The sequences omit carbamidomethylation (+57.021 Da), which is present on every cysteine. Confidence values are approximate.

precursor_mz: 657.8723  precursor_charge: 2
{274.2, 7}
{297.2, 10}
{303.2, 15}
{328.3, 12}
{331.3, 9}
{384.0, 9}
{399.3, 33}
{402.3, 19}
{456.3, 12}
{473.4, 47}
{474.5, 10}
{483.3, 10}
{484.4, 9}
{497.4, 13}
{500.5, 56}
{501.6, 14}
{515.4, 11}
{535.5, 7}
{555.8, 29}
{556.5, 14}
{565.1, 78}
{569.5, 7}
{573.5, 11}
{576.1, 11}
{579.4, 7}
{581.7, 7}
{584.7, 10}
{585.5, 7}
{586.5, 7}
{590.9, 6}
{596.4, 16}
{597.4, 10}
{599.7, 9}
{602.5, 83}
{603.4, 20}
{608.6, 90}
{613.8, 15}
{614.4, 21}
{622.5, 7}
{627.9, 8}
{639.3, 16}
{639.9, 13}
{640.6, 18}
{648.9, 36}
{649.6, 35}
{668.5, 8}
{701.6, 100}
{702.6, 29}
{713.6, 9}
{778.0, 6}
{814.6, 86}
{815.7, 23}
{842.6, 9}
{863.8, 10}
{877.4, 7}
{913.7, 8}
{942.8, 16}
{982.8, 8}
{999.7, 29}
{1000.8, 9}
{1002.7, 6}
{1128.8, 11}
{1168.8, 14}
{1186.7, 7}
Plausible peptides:
* VSEGQLVEAVRK (firm, 99%)
Formula: C56H99N17O19
Mass error: -0.2 ppm
Protein match: S-adenosylmethionine synthase (metK, A6QHX0)
Residues: 334-345
Protein's organism: Staphylococcus aureus
Neutral mass: 1313.730 Da
Order not shown by the fragments: G4-Q5
Assignments:
{274.2, 7} <n/a>
{297.2, 10} <n/a>
{303.2, 15} <y_2>
{328.3, 12} <n/a>
{331.3, 9} <n/a>
{384.0, 9} <n/a>
{399.3, 33} <n/a>
{402.3, 19} <y_3>
{456.3, 12} <n/a>
{473.4, 47} <y_4>
{474.5, 10} <y_4 13C>
{483.3, 10} <b_5-H2O>
{484.4, 9} <n/a>
{497.4, 13} <n/a>
{500.5, 56} <y_9++>
{501.6, 14} <n/a>
{515.4, 11} <n/a>
{535.5, 7} <n/a>
{555.8, 29} <n/a>
{556.5, 14} <n/a>
{565.1, 78} <y_10++>
{569.5, 7} <n/a>
{573.5, 11} <n/a>
{576.1, 11} <n/a>
{579.4, 7} <n/a>
{581.7, 7} <n/a>
{584.7, 10} <n/a>
{585.5, 7} <n/a>
{586.5, 7} <a_6>
{590.9, 6} <n/a>
{596.4, 16} <b_6-H2O>
{597.4, 10} <n/a>
{599.7, 9} <n/a>
{602.5, 83} <y_5>
{603.4, 20} <y_5 13C>
{608.6, 90} <y_11++>
{613.8, 15} <n/a>
{614.4, 21} <b_6>
{622.5, 7} <n/a>
{627.9, 8} <n/a>
{639.3, 16} <n/a>
{639.9, 13} <n/a>
{640.6, 18} <n/a>
{648.9, 36} <p-H2O++>
{649.6, 35} <n/a>
{668.5, 8} <n/a>
{701.6, 100} <y_6>
{702.6, 29} <y_6 13C>
{713.6, 9} <b_7>
{778.0, 6} <n/a>
{814.6, 86} <y_7>
{815.7, 23} <y_7 13C>
{842.6, 9} <b_8>
{863.8, 10} <n/a>
{877.4, 7} <n/a>
{913.7, 8} <b_9>
{942.8, 16} <n/a>
{982.8, 8} <n/a>
{999.7, 29} <y_9>
{1000.8, 9} <y_9 13C>
{1002.7, 6} <n/a>
{1128.8, 11} <y_10>
{1168.8, 14} <b_11>
{1186.7, 7} <n/a>

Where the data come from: The biological source of the sample is Staphylococcus aureus subsp. aureus str. Newman. Proteins were digested with trypsin. Fragmentation = CID. Fragment tolerance: 0.5 m/z.